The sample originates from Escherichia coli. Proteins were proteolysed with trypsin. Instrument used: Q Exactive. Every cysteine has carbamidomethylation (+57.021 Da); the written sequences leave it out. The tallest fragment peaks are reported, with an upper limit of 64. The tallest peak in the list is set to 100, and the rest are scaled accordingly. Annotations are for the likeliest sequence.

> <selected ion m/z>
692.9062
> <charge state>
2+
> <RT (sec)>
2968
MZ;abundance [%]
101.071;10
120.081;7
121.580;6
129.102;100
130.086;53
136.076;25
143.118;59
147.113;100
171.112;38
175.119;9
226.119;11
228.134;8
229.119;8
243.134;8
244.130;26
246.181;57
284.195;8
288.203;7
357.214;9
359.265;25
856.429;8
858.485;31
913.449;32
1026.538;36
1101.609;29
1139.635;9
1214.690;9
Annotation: y(1) 147.113; y(2) 246.181; y(3) 359.265; y(8) 858.485; y(10) 1101.609; y(11) 1214.690; b(2) 171.112; b(3) 284.195; b(9) 913.449; b(10) 1026.538; b(11) 1139.635; y(1)-H2O 129.102; y(1)-NH3 130.086; a(2) 143.118; ID internal 229.119; DK internal 244.130
Leading candidate: GLIDKDEAAILVK
Conf.: 99%
Modifications: none; Monoisotopic mass: 1383.7973 Da; Explained intensity: 85%; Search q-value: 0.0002; Protein: Acyl-coenzyme A dehydrogenase (fadE, Q8X7R2); Taxon: Escherichia coli